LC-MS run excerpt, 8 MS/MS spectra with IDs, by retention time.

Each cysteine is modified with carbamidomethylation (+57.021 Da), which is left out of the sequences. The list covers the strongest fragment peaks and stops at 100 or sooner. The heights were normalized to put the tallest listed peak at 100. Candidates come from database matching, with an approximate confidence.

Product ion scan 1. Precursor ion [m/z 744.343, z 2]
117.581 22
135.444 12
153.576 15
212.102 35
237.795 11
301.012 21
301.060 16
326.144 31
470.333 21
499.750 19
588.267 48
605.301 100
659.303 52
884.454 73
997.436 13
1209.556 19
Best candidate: YDPNNPKAPNSDR (probable, 90%)
Interpreted peaks:
y(11)²⁺	605.30
y(8)	884.45
y(6)	659.30
y(5)	588.27
internal PN	212.10
internal PNN	326.14
y(9)²⁺	499.75

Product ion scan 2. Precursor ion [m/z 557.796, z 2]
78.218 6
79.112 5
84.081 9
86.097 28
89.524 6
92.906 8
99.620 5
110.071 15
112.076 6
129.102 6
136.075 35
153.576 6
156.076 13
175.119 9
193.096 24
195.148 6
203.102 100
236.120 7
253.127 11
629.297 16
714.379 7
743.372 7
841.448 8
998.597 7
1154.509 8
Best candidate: YAVTHGIVAPS (probable, 90%)
Interpreted peaks:
y(2)	203.10
imm(Y)	136.08
imm(L/I)	86.10
b(6)	629.30
imm(H)	110.07
b(8)	841.45

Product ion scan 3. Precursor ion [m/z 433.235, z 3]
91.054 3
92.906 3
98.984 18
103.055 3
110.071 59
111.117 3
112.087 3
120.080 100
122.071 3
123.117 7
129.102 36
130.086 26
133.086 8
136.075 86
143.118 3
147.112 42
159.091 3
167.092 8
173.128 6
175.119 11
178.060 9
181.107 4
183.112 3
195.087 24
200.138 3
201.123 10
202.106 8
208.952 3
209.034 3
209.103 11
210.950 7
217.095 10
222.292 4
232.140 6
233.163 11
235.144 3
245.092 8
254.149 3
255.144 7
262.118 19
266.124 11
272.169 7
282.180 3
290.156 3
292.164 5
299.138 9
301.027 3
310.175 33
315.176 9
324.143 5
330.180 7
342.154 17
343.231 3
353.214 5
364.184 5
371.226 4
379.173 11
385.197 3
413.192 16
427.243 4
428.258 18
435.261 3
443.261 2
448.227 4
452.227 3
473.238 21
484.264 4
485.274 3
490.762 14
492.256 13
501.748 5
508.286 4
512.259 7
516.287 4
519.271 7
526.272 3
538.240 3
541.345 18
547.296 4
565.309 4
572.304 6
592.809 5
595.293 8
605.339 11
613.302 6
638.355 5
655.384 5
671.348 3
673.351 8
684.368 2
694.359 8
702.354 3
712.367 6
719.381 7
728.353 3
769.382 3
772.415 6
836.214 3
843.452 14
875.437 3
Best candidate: IFGHAVTVYYK (confident, 99%)
Interpreted peaks:
imm(F)	120.08
imm(Y)	136.08
imm(H)	110.07
y(1)	147.11
y(1)-H2O	129.10
y(2)	310.18
y(1)-NH3	130.09
internal GH	195.09
y(3)	473.24
internal FGH	342.15
internal FGHA	413.19
y(8)²⁺	490.76
y(7)	843.45
a(2)	233.16
internal GHA	266.12
internal HA	209.10
internal VT	201.12
internal GH-CO	167.09
y(5)	673.35
y(9)²⁺	519.27
y(4)	572.30
internal VT-CO	173.13
y(6)	772.42
internal TVY	364.18
y(2)-H2O	292.16
y(10)²⁺	592.81
internal AVTV	371.23
internal HA-CO	181.11
internal VT-H2O	183.11
b(5)	526.27

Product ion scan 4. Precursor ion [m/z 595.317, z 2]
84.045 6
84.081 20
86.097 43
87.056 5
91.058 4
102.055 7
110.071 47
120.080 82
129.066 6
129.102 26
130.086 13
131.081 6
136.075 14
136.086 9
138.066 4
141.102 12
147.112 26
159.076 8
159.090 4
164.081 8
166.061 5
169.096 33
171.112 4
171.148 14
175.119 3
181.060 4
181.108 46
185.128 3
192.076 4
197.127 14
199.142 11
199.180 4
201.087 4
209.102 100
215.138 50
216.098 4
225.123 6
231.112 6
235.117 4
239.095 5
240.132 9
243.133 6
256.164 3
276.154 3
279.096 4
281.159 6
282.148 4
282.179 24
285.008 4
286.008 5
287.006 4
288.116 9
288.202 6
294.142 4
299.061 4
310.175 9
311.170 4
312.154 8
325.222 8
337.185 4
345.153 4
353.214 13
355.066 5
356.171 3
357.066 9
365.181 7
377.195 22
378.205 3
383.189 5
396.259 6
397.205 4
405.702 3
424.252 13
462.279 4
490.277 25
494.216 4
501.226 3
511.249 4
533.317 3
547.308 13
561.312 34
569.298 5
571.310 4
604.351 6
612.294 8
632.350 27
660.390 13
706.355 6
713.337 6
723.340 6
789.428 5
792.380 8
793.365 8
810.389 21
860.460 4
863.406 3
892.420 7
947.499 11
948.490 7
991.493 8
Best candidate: EISAELGLTEK (confident, 99%)
Interpreted peaks:
a(2)	215.14
imm(L/I)	86.10
y(1)	147.11
y(1)-H2O	129.10
imm(K-NH3)	84.08
y(1)-NH3	130.09
y(6)	660.39
y(5)	547.31
y(9)	947.50
b(3)-H2O	312.15
a(1)	102.06
imm(E-H2O)	84.05
b(2)	243.13
b(2)-H2O	225.12
y(7)	789.43
b(4)-H2O	383.19
y(8)	860.46
y(2)	276.15

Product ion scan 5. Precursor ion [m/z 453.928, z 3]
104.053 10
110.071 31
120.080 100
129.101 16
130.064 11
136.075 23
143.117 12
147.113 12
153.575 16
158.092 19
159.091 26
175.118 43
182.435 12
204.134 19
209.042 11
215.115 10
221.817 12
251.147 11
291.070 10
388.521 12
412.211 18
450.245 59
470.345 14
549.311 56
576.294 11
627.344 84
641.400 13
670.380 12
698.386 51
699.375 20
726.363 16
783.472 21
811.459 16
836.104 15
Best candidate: RLIEDAIVAFGR (probable, 90%)
Interpreted peaks:
imm(F)	120.08
b(5)	627.34
y(4)	450.25
y(5)	549.31
b(6)	698.39
y(1)	175.12
a(7)	783.47
y(1)-NH3	158.09
b(7)	811.46
y(2)-NH3	215.12

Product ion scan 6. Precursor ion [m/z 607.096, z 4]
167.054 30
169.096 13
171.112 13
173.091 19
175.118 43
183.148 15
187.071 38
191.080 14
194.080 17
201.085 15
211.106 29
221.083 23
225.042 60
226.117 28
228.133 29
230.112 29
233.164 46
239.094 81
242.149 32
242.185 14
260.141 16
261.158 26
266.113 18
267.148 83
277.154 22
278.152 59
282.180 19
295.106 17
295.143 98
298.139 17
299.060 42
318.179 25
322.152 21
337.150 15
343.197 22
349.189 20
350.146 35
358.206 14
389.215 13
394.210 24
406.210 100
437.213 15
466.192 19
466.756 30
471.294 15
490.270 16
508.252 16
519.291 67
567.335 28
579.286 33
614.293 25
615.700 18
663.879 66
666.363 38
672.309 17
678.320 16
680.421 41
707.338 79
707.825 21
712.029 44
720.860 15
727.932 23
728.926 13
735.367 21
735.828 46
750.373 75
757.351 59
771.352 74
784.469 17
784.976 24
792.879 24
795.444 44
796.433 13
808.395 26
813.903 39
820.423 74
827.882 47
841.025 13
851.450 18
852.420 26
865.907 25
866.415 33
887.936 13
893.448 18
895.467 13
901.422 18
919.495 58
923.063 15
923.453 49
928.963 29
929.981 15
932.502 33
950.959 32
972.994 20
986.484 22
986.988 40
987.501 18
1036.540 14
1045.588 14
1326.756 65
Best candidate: VQGPAEYLLKPLALHDLAHAIR (confident, 99%)
Interpreted peaks:
b(3)-H2O	267.15
y(12)²⁺	663.88
y(12)	1326.76
y(7)	795.44
y(1)	175.12
y(6)	680.42
y(8)	932.50
y(8)²⁺	466.76
b(2)	228.13
b(2)-NH3	211.11
y(5)	567.34
y(14)²⁺ iso1	784.98
y(13)²⁺	727.93
y(14)²⁺	784.47
y(9)	1045.59
y(15)²⁺	841.03
y(7)-H2O²⁺	389.22

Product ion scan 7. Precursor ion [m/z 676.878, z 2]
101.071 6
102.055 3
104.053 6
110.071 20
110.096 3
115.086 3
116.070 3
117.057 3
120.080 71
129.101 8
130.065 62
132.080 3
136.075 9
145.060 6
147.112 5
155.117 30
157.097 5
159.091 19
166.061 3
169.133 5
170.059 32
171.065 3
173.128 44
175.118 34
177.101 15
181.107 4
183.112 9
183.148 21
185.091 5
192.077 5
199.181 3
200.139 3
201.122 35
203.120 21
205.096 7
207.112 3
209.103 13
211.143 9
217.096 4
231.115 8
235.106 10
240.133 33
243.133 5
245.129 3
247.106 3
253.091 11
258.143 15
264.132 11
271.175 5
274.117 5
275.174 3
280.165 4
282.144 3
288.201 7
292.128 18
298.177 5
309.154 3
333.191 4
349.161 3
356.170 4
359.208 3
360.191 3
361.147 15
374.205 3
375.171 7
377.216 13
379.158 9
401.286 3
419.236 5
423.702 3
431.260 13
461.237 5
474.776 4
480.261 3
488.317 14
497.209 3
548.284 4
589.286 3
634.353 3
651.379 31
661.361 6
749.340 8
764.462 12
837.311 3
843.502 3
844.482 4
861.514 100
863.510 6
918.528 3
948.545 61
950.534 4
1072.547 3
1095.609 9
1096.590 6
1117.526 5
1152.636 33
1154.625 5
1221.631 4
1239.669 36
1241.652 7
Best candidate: ISGFSPIYSLLR (confident, 99%)
Interpreted peaks:
y(7)	861.51
imm(F)	120.08
y(8)	948.55
a(2)	173.13
y(11)	1239.67
b(2)	201.12
y(1)	175.12
y(10)	1152.64
b(3)-H2O	240.13
y(5)	651.38
internal PI-CO	183.15
internal SGF	292.13
internal GF-CO	177.10
b(3)	258.14
y(4)	488.32
y(7)²⁺	431.26
y(6)	764.46
internal FS	235.11
internal SGFS	379.16
y(9)	1095.61
internal PI	211.14
imm(Y)	136.08
b(2)-H2O	183.11
internal GF	205.10
y(2)	288.20
internal SG	145.06
internal SGF-H2O	274.12
y(2)-NH3	271.18
internal SPIY	461.24
internal SP	185.09
internal SP-CO	157.10
internal SPI	298.18
internal FS-H2O	217.10
y(7)-NH3	844.48
internal SPI-H2O	280.17
y(8)²⁺	474.78
y(3)	401.29
internal FS-CO	207.11
y(5)-NH3	634.35
y(7)-H2O	843.50
internal PIY	374.21

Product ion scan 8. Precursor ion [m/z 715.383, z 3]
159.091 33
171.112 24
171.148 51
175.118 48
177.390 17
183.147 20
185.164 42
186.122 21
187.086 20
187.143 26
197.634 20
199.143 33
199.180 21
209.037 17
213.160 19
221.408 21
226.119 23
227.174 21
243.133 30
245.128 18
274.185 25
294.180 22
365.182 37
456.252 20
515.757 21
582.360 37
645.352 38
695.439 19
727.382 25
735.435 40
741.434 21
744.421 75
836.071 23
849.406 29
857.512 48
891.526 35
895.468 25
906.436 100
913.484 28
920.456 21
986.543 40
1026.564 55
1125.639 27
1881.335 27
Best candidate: KPLGMAEVSLVIGGLDQASMK (probable, 90%)
Interpreted peaks:
y(9)	906.44
b(10)	1026.56
y(3)	365.18
y(8)	849.41
b(9)	913.48
b(11)	1125.64
b(7)	727.38
b(9)-H2O	895.47

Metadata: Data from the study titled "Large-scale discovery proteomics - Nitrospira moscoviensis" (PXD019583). The origin of the sample is Nitrospira moscoviensis. Recorded for this sample: run type: fraction series; strain: M-1; genome: NZ_CP011801.1; material: cells; medium: NOB mineral salts medium with nitrite; setting: membrane bioreactor, steady state; extract: soluble protein fraction, high pH reversed-phase fractionated; fraction: high pH fraction 8. The digesting enzyme was trypsin. Instrument: Q Exactive.